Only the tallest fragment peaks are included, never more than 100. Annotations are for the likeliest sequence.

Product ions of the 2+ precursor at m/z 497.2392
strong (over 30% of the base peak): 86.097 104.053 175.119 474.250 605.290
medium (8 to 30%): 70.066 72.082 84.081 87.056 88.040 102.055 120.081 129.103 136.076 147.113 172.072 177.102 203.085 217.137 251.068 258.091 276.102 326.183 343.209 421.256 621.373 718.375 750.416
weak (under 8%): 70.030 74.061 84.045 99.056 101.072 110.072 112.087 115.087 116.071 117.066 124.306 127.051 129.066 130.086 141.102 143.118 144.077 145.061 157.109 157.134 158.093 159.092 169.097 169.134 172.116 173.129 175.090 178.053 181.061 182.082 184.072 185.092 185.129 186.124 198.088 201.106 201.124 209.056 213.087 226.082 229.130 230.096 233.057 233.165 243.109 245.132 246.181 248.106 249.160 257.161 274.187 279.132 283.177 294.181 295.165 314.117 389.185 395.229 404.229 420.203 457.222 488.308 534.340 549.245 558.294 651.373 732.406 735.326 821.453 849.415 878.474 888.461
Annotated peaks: 70.066: Imm-P; 86.097: Imm-L/I; 104.053: Imm-M; 112.087: Imm-R-NH3; 117.066: a2+; 127.051: b2-H2O+; 141.102: int(PA-CO); 145.061: b2+; 157.109: y1-H2O+; 158.093: y1-NH3+; 169.097: int(PA); 175.119: y1+; 217.137: int(ML-CO); 229.130: y2-NH3+; 245.132: int(ML); 248.106: a3+; 258.091: b3-H2O+; 276.102: b3+; 326.183: y3-NH3+; 343.209: y3+; 389.185: b4+; 457.222: y4-NH3+; 474.250: y4+; 605.290: y5+; 718.375: y6+; 849.415: y7+
Putative IDs:
  GSMLMMPAR 99%
PTMs: none | Monoisotopic mass: 992.4606 Da | Mass error: +3.3 ppm | Share of listed intensity explained: 54% | Bond coverage: 6 of 8 | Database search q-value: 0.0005 | Measured neutral mass: 992.464 Da | Order taken from the database: G1-S2, P7-A8

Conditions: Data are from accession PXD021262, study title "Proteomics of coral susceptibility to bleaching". Experimental condition: organism: Montipora capitata; material: coral tissue and skeletal matrix. Protein digestion was performed with trypsin. The fragmentation method was HCD, and the measurements were made on Q Exactive.